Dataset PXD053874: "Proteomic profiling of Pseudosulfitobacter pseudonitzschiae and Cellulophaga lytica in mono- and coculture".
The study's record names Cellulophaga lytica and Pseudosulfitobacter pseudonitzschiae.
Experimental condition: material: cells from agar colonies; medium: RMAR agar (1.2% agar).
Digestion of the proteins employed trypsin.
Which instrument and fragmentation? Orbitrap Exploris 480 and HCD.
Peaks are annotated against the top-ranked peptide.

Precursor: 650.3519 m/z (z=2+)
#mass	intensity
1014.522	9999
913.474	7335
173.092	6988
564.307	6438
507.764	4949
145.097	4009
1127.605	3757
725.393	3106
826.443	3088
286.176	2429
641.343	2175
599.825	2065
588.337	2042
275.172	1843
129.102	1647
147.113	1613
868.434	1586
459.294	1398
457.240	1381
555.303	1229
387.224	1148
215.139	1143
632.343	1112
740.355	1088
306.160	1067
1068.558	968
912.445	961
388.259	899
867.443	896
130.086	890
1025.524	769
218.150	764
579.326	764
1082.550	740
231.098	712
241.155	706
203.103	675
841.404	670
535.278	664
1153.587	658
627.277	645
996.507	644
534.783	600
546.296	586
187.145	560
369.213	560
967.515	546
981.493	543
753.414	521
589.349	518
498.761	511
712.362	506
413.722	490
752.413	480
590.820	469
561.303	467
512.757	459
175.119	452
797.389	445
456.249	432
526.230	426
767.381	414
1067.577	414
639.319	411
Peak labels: 129.102 is y1-H2O+; 130.086 is y1-NH3+; 145.097 is a2+; 147.113 is y1+; 173.092 is b2+; 187.145 is internal LT-CO; 215.139 is internal LT; 218.150 is y2+; 275.172 is y3+; 286.176 is b3+; 369.213 is b4-H2O+; 387.224 is b4+; 388.259 is y4+; 413.722 is y8++; 456.249 is b5-H2O+; 457.240 is y9++; 459.294 is y5+; 498.761 is y10-H2O++; 507.764 is y10++; 555.303 is y11-H2O++; 564.307 is y11++; 588.337 is y6+; 590.820 is y12-H2O++; 599.825 is y12++; 641.343 is p-H2O++; 712.362 is b7+; 725.393 is y7+; 826.443 is y8+; 841.404 is b8+; 912.445 is b9+; 913.474 is y9+; 996.507 is y10-H2O+; 1014.522 is y10+; 1025.524 is b10+; 1082.550 is b11+; 1127.605 is y11+; 1153.587 is b12+
Best match: TALTSTHEALGAK (prob. 99%)
Molecular formula: C55H94N16O20
Monoisotopic mass: 1298.6830 Da
Precursor mass error: +4.8 ppm
From protein: Aminomethyltransferase (gcvT, F0RH85)
Position in protein: 4-16
Specificity: one end was not made by the enzyme